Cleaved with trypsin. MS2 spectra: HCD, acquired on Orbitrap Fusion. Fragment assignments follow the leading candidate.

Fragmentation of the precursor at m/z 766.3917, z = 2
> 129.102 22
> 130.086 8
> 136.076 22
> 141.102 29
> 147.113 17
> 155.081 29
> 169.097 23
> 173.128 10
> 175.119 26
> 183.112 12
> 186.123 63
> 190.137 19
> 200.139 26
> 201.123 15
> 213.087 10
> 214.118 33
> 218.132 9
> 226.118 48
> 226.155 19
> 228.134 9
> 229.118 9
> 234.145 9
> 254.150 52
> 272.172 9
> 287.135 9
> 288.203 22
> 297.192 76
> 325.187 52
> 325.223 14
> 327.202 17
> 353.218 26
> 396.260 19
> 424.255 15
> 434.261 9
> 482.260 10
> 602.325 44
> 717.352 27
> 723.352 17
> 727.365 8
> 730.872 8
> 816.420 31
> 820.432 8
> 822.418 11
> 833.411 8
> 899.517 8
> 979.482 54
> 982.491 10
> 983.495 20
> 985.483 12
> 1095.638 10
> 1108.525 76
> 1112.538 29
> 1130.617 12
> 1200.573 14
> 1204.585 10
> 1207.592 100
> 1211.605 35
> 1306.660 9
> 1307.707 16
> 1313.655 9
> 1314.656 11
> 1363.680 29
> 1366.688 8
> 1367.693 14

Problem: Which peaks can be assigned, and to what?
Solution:
| m/z | ion |
|---|---|
| 175.119 | y1 +R |
| 288.203 | y2 +I |
| 602.325 | y5 +ANE |
| 717.352 | y6 +D |
| 816.420 | y7 +V |
| 979.482 | y8 +Y |
| 1108.525 | y9 +E |
| 1207.592 | y10 +V |
| 1306.660 | y11 +V |
| 1363.680 | y12 +G |
| 730.872 | y13 2+ +P |
| 169.097 | b2 +AP |
| 226.118 | b3 +G |
| 325.187 | b4 +V |
| 424.255 | b5 +V |
| 141.102 | a2 |
| 297.192 | a4 |
| 396.260 | a5 |
| 155.081 | internal-PG |
| 201.123 | internal-VE-CO |
| 229.118 | internal-VE |
| 254.150 | internal-PGV |
| 353.218 | internal-PGVV |
| 482.260 | internal-PGVVE |
| 136.076 | imm Y |

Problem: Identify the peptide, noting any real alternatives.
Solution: {"APGVVEYVDANEIR": 0.99}

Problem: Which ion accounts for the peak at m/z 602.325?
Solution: The peak at m/z 602.325 is y5: the last 5 residues (ANEIR), charge 1+.

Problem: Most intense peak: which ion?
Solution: Identity of m/z 1207.592: y10 - the last 10 residues (VEYVDANEIR), charge 1+.

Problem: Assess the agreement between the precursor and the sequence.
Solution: m/z (calc) = 766.3912; error = +0.7 ppm.

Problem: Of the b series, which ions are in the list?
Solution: b2, b3, b4 and b5.